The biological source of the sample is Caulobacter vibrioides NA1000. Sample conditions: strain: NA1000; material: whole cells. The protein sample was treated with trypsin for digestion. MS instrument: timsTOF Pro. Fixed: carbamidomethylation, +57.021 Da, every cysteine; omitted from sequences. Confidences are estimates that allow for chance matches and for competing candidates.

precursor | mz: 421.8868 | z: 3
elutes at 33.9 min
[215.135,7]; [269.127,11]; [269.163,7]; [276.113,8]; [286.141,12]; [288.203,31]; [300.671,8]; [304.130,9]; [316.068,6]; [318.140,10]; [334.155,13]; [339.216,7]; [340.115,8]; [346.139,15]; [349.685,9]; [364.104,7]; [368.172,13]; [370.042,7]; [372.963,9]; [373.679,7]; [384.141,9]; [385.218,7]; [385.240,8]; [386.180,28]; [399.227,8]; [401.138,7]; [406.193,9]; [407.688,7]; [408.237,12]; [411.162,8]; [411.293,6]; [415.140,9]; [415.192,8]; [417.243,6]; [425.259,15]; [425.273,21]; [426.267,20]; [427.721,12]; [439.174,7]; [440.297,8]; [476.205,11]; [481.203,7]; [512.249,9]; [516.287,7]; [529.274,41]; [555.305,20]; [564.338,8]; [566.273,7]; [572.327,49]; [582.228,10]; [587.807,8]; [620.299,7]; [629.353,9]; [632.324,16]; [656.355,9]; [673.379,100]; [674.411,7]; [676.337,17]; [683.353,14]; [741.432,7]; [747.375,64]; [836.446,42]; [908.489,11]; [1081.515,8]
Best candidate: ALGDAYTFHLR - almost certain
Modifications: none
Molecular formula: C58H86N16O16
Theoretical neutral mass: 1262.6408 Da
Explained intensity: 39%
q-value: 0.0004
Source protein: histidine kinase (CCNA_02967, A0A0H3CBZ2)
Location: 523-533
Species: Caulobacter vibrioides
Residues whose order the peaks leave open: A1-A5, L10-R11
Identified fragments: [(286.14, "internal LGD"), (288.20, "y2"), (368.17, "internal TFH-18"), (386.18, "internal TFH"), (408.24, "y3-17"), (425.26, "y3"), (555.31, "y4-17"), (572.33, "y4"), (587.81, "y10-18(2+)"), (632.32, "p(2+)"), (656.36, "y5-17"), (673.38, "y5"), (836.45, "y6")]